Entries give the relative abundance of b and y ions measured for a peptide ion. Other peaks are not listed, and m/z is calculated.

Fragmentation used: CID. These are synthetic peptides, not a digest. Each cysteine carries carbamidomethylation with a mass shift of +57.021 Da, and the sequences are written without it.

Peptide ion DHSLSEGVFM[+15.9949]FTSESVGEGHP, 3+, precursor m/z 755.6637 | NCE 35
227.108|0.020 <b4 2+>
253.093|0.030 <b2>
298.145|0.010 <y6 2+>
310.151|0.100 <y3>
340.125|0.020 <b3>
363.656|0.010 <b7 2+>
406.183|0.010 <y8 2+>
413.190|0.030 <b8 2+>
439.194|0.200 <y4>
449.699|0.020 <y9 2+>
453.209|0.040 <b4>
486.725|0.030 <b9 2+>
496.215|0.560 <y5>
500.223|0.040 <y10 2+>
540.241|0.050 <b5>
560.242|0.120 <b10 2+>
573.757|0.060 <y11 2+>
595.283|0.160 <y6>
633.777|0.140 <b11 2+>
647.274|0.120 <y12 2+>
669.284|0.100 <b6>
682.315|0.350 <y7>
684.300|0.340 <b12 2+>
720.809|0.200 <y13 2+>
726.305|0.120 <b7>
727.816|0.310 <b13 2+>
770.343|0.040 <y14 2+>
792.338|0.220 <b14 2+>
798.854|0.070 <y15 2+>
811.358|0.160 <y8>
825.374|0.180 <b8>
835.854|0.260 <b15 2+>
863.375|0.040 <y16 2+>
885.388|0.390 <b16 2+>
898.390|0.310 <y9>
906.891|0.050 <y17 2+>
913.899|0.570 <b17 2+>
963.433|0.060 <y18 2+>
972.442|0.100 <b9>
978.420|0.660 <b18 2+>
999.438|0.120 <y10>
1006.931|0.070 <b19 2+>
1075.460|1.000 <b20 2+>
1119.478|0.060 <b10>
1146.506|0.060 <y11>
1266.546|0.030 <b11>
1293.542|0.020 <y12>
1367.594|0.010 <b12>

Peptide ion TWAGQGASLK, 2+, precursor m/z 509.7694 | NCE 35
260.197|0.240 <y2>
288.134|0.460 <b2>
347.229|0.040 <y3>
359.171|0.080 <b3>
416.193|0.010 <b4>
418.266|0.010 <y4>
459.246|0.050 <y9 2+>
475.287|0.070 <y5>
544.251|0.020 <b5>
603.346|0.020 <y6>
660.367|0.250 <y7>
672.310|0.010 <b7>
731.405|1.000 <y8>
872.426|0.010 <b9>

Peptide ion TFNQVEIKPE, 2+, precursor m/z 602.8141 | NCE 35
245.113|0.659 <y2>
249.123|0.122 <b2>
363.166|0.049 <b3>
373.208|1.000 <y3>
421.735|0.049 <y7 2+>
478.756|0.317 <y8 2+>
486.292|0.342 <y4>
491.225|0.293 <b4>
529.287|0.146 <b9 2+>
552.290|0.073 <y9 2+>
590.293|0.512 <b5>
615.335|0.610 <y5>
714.403|0.415 <y6>
719.336|0.244 <b6>
832.420|0.732 <b7>
842.462|0.195 <y7>
956.505|0.463 <y8>
960.515|0.537 <b8>

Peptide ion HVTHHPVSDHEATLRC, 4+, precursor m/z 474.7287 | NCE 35
169.595|0.020 <b3 2+>
179.048|0.040 <y1>
237.135|0.080 <b2>
238.124|0.010 <b4 2+>
270.145|0.020 <b7 3+>
275.144|0.060 <y4 2+>
306.654|0.280 <b5 2+>
335.150|0.110 <y2>
337.498|0.030 <b9 3+>
338.182|0.100 <b3>
355.180|0.010 <b6 2+>
375.184|0.030 <y6 2+>
383.185|0.220 <b10 3+>
404.714|0.050 <b7 2+>
426.199|0.730 <b11 3+>
428.872|0.920 <y11 3+>
443.714|0.270 <y7 2+>
448.234|0.350 <y3>
449.878|0.720 <b12 3+>
483.560|0.020 <b13 3+>
501.227|0.010 <y8 2+>
505.744|0.130 <b9 2+>
520.244|0.230 <y13 3+>
544.743|0.120 <y9 2+>
549.281|0.370 <y4>
553.927|0.420 <y14 3+>
573.289|0.070 <b15 3+>
574.273|0.220 <b10 2+>
586.950|0.060 <y15 3+>
594.277|0.130 <y10 2+>
612.300|0.300 <b5>
620.318|0.430 <y5>
638.794|0.020 <b11 2+>
642.804|1.000 <y11 2+>
674.313|0.020 <b12 2+>
711.333|0.110 <y12 2+>
749.361|0.110 <y6>
886.420|0.020 <y7>
1010.480|0.020 <b9>

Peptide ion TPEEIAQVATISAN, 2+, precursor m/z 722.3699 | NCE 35
291.130|0.373 <y3>
404.214|0.119 <y4>
505.262|0.298 <y5>
570.277|0.239 <b5>
576.299|0.358 <y6>
641.314|0.134 <b6>
675.367|0.313 <y7>
769.373|0.194 <b7>
803.426|0.075 <y8>
868.441|0.388 <b8>
874.463|0.298 <y9>
939.478|0.358 <b9>
987.547|0.015 <y10>
1040.526|0.239 <b10>
1153.610|1.000 <b11>
1240.642|0.075 <b12>
1311.679|0.030 <b13>

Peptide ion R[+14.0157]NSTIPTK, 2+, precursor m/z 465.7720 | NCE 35
147.113|0.050 <y1>
248.160|0.030 <y2>
293.669|0.010 <b5 2+>
342.195|0.020 <b6 2+>
345.213|0.590 <y3>
372.199|0.010 <b3>
392.719|0.020 <b7 2+>
458.297|0.020 <y4>
473.247|0.050 <b4>
559.345|0.050 <y5>
586.331|1.000 <b5>
646.377|0.030 <y6>
760.420|0.010 <y7>
784.431|0.190 <b7>

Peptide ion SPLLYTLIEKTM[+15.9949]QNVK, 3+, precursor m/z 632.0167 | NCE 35
298.176|0.080 <b3>
411.260|0.100 <b4>
432.734|0.030 <y7 2+>
488.283|0.020 <y4>
497.255|0.020 <y8 2+>
553.797|0.110 <y9 2+>
574.324|0.060 <b5>
579.842|0.030 <b10 2+>
610.339|0.210 <y10 2+>
660.863|0.170 <y11 2+>
736.366|0.030 <y6>
742.395|1.000 <y12 2+>
767.913|0.030 <b13 2+>
788.455|0.010 <b7>
798.937|0.460 <y13 2+>
824.934|0.020 <b14 2+>
855.479|0.400 <y14 2+>
864.461|0.010 <y7>
874.469|0.010 <b15 2+>
904.005|0.020 <y15 2+>
1030.582|0.010 <b9>

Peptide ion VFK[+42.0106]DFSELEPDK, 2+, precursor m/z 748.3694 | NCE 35
247.144|0.050 <b2>
262.140|0.040 <y2>
359.193|0.850 <y3>
417.250|0.360 <b3>
488.235|0.320 <y4>
532.277|0.150 <b4>
540.248|0.020 <y9 2+>
601.319|0.170 <y5>
617.803|0.030 <b10 2+>
625.301|0.680 <y10 2+>
679.345|0.140 <b5>
698.835|0.250 <y11 2+>
730.362|0.360 <y6>
766.377|0.030 <b6>
817.394|0.290 <y7>
895.420|0.090 <b7>
964.462|0.290 <y8>
1008.504|0.350 <b8>
1079.489|0.900 <y9>
1137.546|1.000 <b9>
1249.595|0.470 <y10>
1349.626|0.050 <b11>
1396.663|0.010 <y11>

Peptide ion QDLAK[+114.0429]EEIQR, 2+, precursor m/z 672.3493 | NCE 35
244.093|0.070 <b2>
303.178|0.610 <y2>
357.177|0.180 <b3>
400.201|0.020 <b6 2+>
416.262|0.800 <y3>
428.214|0.180 <b4>
458.746|0.510 <y6 2+>
494.265|0.540 <y7 2+>
521.264|0.010 <b8 2+>
545.304|1.000 <y4>
550.807|0.900 <y8 2+>
608.320|0.170 <y9 2+>
674.347|0.110 <y5>
799.394|0.090 <b6>
916.485|0.760 <y6>
928.437|0.090 <b7>
987.522|0.380 <y7>
1041.521|0.210 <b8>
1100.606|0.160 <y8>
1169.580|0.130 <b9>

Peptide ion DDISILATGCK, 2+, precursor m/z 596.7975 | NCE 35
231.061|0.050 <b2>
307.143|0.060 <y2>
325.171|0.010 <y6 2+>
344.145|0.210 <b3>
364.165|0.390 <y3>
381.713|0.010 <y7 2+>
425.229|0.030 <y8 2+>
431.177|0.180 <b4>
465.213|0.610 <y4>
481.771|0.240 <y9 2+>
536.250|0.800 <y5>
539.284|0.060 <y10 2+>
544.261|0.230 <b5>
649.334|1.000 <y6>
657.345|0.370 <b6>
728.383|0.260 <b7>
762.418|0.290 <y7>
829.430|0.220 <b8>
849.450|0.780 <y8>
886.452|0.020 <b9>
962.534|0.070 <y9>
1046.482|0.100 <b10>

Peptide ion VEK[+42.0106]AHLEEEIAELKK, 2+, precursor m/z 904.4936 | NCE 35
275.208|0.070 <y2>
388.292|0.110 <y3>
399.224|0.230 <b3>
425.227|0.030 <b7 2+>
470.261|0.070 <b4>
480.274|0.020 <y8 2+>
489.748|0.030 <b8 2+>
517.334|0.070 <y4>
544.795|0.020 <y9 2+>
554.269|0.060 <b9 2+>
588.372|0.230 <y5>
601.337|0.070 <y10 2+>
607.320|0.370 <b5>
610.812|0.130 <b10 2+>
646.330|0.080 <b11 2+>
669.867|0.180 <y11 2+>
701.456|0.200 <y6>
705.385|0.070 <y12 2+>
710.851|0.200 <b12 2+>
720.404|0.420 <b6>
767.393|0.050 <b13 2+>
790.438|1.000 <y13 2+>
830.498|0.190 <y7>
831.441|0.170 <b14 2+>
849.446|0.300 <b7>
854.959|0.180 <y14 2+>
959.541|0.270 <y8>
978.489|0.200 <b8>
1088.583|0.640 <y9>
1107.532|0.430 <b9>
1201.667|0.650 <y10>
1220.616|0.500 <b10>
1291.653|0.280 <b11>
1338.726|0.720 <y11>
1409.763|0.350 <y12>
1420.695|0.670 <b12>
1533.780|0.560 <b13>
1579.869|0.030 <y13>
1661.875|0.060 <b14>